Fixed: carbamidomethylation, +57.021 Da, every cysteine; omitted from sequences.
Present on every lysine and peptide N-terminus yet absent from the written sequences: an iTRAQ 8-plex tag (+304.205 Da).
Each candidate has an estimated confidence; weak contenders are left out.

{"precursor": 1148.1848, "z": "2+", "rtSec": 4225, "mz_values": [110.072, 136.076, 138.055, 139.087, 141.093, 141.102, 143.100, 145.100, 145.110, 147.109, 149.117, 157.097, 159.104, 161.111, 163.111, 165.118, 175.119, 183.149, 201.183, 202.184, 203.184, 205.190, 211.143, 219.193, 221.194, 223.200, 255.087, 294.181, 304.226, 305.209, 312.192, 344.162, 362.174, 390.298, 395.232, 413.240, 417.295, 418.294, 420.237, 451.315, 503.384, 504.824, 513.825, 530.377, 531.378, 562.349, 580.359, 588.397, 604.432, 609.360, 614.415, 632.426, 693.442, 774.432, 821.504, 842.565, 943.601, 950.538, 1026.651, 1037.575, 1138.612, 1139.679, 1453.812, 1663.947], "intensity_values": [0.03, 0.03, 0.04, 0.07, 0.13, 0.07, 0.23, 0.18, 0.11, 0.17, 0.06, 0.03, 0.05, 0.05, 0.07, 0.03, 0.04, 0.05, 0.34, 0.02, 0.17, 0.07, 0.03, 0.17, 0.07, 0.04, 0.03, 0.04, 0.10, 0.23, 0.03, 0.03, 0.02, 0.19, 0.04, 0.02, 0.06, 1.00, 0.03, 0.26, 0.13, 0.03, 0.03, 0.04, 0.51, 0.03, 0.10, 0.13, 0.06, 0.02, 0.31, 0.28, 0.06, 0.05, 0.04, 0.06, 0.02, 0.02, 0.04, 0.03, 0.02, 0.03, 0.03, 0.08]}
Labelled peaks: 183.149 -> internal PI-28, 211.143 -> internal PI, 294.181 -> internal LTP-18, 305.209 -> tag ion, 312.192 -> internal LTP, 390.298 -> a1, 413.240 -> internal TPIT, 418.294 -> b1, 451.315 -> y1, 503.384 -> a2, 531.378 -> b2, 562.349 -> y2-18, 580.359 -> y2, 604.432 -> a3, 614.415 -> b3-18, 632.426 -> b3, 693.442 -> y3, 821.504 -> y4, 842.565 -> b5, 943.601 -> b6, 950.538 -> y5, 1026.651 -> b7-18, 1037.575 -> y6, 1138.612 -> y7, 1139.679 -> parent-17^2+, 1453.812 -> y10, 1663.947 -> y12
Candidates, best first:
1) LLTPITTLTSEQIQ(+0.98)K [near certain, 99%]
Modifications: deamidation on Q14 | Molecular formula: C89[13C]14H179N23[15N]2O32 | Mass error: -0.3 ppm | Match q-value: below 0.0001 | Protein: Collagen alpha-3(VI) chain (COL6A3, P12111) | Taxon: Homo sapiens | Observed mass: 2294.355 Da | Stretches of unproven order: P4-I5, T7-L8

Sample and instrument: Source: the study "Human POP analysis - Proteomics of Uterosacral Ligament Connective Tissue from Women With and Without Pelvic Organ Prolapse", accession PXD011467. Sample from Homo sapiens. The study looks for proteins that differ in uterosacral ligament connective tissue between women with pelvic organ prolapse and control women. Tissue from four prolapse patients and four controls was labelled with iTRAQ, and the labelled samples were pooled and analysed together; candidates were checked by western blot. Sample details: material: uterosacral ligament connective tissue. The proteins had been digested by trypsin. Instrument | Q Exactive.